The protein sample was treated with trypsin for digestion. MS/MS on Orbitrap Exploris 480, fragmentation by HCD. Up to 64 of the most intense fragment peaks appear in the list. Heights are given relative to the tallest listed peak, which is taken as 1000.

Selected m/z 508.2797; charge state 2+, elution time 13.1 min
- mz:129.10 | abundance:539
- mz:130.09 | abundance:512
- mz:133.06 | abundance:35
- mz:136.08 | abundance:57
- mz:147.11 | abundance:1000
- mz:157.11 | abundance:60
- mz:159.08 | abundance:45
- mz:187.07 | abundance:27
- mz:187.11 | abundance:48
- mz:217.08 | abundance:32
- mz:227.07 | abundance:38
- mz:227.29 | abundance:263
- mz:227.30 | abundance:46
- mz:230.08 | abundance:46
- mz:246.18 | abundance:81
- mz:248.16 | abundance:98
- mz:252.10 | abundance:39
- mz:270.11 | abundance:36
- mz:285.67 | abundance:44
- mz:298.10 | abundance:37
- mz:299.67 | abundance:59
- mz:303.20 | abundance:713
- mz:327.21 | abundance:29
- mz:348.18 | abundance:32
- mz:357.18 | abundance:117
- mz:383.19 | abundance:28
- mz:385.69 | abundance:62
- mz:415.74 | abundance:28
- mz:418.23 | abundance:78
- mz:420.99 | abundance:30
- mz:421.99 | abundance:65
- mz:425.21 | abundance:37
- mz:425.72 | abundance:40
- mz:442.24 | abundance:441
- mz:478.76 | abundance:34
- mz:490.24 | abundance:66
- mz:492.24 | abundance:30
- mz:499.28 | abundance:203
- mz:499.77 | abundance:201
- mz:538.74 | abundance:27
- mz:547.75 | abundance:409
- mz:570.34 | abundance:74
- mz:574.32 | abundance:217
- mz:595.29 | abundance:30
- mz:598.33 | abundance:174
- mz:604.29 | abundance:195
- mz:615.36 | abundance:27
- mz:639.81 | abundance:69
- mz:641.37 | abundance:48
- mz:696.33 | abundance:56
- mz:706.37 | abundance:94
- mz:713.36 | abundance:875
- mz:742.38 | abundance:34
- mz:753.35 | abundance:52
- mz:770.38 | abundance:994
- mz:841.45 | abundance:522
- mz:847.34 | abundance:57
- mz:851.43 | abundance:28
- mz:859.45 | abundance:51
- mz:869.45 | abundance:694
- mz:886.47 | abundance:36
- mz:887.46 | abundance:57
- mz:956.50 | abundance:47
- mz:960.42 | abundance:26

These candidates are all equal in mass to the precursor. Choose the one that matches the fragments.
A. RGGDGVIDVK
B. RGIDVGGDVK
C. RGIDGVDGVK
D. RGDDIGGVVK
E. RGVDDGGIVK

C: RGIDGVDGVK.

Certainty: 0.99
Peak identities: y1 = 147.11 | y2 = 246.18 | y3 = 303.20 | y4 = 418.23 | y6 = 574.32 | y9 = 859.45 | b3 = 327.21 | b4 = 442.24 | b6 = 598.33 | b6++ = 299.67 | b7 = 713.36 | b7++ = 357.18 | b8 = 770.38 | b8++ = 385.69 | b9 = 869.45 | y1-H2O = 129.10 | y1-NH3 = 130.09 | b4-NH3 = 425.21 | b7-NH3 = 696.33 | b7-H2O++ = 348.18 | b8-NH3 = 753.35 | b9-H2O = 851.43 | a6 = 570.34 | a8 = 742.38 | a9 = 841.45 | p-H2O++ = 499.28 | p-NH3++ = 499.77